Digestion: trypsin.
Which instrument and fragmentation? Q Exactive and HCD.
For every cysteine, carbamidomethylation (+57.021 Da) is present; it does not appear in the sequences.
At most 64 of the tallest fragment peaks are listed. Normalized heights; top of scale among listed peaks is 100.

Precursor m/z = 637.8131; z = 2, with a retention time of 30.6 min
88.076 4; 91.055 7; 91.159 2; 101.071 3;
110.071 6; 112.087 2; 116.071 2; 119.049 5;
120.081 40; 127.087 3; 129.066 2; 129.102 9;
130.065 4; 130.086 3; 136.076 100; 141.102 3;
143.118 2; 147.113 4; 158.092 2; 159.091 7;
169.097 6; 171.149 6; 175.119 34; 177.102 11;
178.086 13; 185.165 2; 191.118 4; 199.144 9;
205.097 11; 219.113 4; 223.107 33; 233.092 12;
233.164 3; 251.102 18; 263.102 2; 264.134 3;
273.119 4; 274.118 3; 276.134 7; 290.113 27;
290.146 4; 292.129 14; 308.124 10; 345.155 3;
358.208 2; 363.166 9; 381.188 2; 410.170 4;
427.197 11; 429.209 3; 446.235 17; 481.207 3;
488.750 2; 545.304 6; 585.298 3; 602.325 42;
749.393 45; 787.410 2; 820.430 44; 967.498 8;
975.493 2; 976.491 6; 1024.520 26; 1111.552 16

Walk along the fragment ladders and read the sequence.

The precursor at m/z 637.8131 with charge 2+ has a neutral mass of 1273.612 Da.

The y series is read from the C-terminus and starts from water plus a proton (19.018):
y1 175.119: +156.101 = R
y2 290.146: +115.027 = D
y(n) 446.235: +156.089 = possibly R, or G + V (order not shown)
y(n) 545.304: +99.069 = V
y(n) 602.325: +57.021 = G
y(n) 749.393: +147.068 = F
y(n) 820.430: +71.037 = A
y(n) 967.498: +147.068 = F
y(n) 1024.520: +57.022 = G
y(n) 1111.552: +87.032 = S
Interval from the last y ion to the full peptide (MH+): 163.07 = Y

b series, N-terminal end first, starting from the mass of a proton (1.007):
b2 251.102: +250.095 = possibly S + Y (order not shown)
b3 308.124: +57.022 = G

What the steps support is YSGFAFGV[156.089 Da]DR; they leave the rest open.

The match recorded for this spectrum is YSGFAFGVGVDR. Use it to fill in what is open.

156.089 = GV (calculated 156.090)
Calculated mass 1273.609 Da; observed 1273.612 Da.

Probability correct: 0.99
Annotated peaks: Y immonium (136.076) | y7+ (749.393) | y8+ (820.430) | y6+ (602.325) | F immonium (120.081) | y1+ (175.119) | a2+ (223.107) | b3-H2O+ (290.113) | y10+ (1024.520) | b2+ (251.102) | y4+ (446.235) | y11+ (1111.552) | internal SGF (292.129) | b2-H2O+ (233.092) | internal GF (205.097) | internal GF-CO (177.102) | b3+ (308.124) | internal SGFA (363.166) | y9+ (967.498) | internal GFA (276.134) | y5+ (545.304) | internal FA-CO (191.118) | internal FA (219.113) | y2+ (290.146) | y2-NH3+ (273.119) | internal SGF-H2O (274.118) | y4-NH3+ (429.209) | y6-NH3+ (585.298) | R-NH3 immonium (112.087) | y1-NH3+ (158.092)